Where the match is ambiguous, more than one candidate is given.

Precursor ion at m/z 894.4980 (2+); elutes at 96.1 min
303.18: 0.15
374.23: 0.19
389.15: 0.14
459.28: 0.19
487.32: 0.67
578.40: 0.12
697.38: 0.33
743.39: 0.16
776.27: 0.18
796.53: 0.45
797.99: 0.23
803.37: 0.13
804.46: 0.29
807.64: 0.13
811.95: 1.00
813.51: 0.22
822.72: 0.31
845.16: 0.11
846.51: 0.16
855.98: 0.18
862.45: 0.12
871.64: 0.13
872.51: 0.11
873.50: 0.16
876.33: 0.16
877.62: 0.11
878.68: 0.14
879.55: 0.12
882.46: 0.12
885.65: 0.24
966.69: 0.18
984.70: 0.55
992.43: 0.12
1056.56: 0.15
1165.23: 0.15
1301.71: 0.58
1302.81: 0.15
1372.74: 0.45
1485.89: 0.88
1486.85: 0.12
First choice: (tmt)-SGIPIVTSPYQIHF
Match confidence: confident, 99%
Calculated monoisotopic mass: 1786.9821 Da | Error: -0.3 ppm | Explained intensity: 66% | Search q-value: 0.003 | Protein: Complement C3 (C3, P01024) | Protein positions: 344-357 | Organism: Homo sapiens | Neutral mass: 1786.981 Da
Fragment ions:
- 303.18: y2
- 374.23: b2
- 459.28: a3
- 487.32: b3
- 697.38: b5
- 796.53: b6
- 804.46: y6
- 811.95: b13²⁺
- 873.50: y7-H2O
- 885.65: p-H2O²⁺
- 966.69: b8-H2O
- 984.70: b8
- 992.43: y8
- 1301.71: y11
- 1302.81: y11 iso1
- 1372.74: b11
- 1485.89: b12
- 1486.85: b12 iso1

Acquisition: Organism of origin: Homo sapiens. Recorded for this sample: material: bronchoalveolar lavage fluid supernatant; mixed groups: active TB pretreatment and end of treatment in one TMT set; extract: albumin and IgG depleted, C18 StageTip fractionated peptides; fraction: fraction 9. Protein digestion was performed with trypsin. Run on Orbitrap Fusion Lumos, fragmented with CID. Low-resolution MS/MS; allow 0.5 m/z on fragment masses.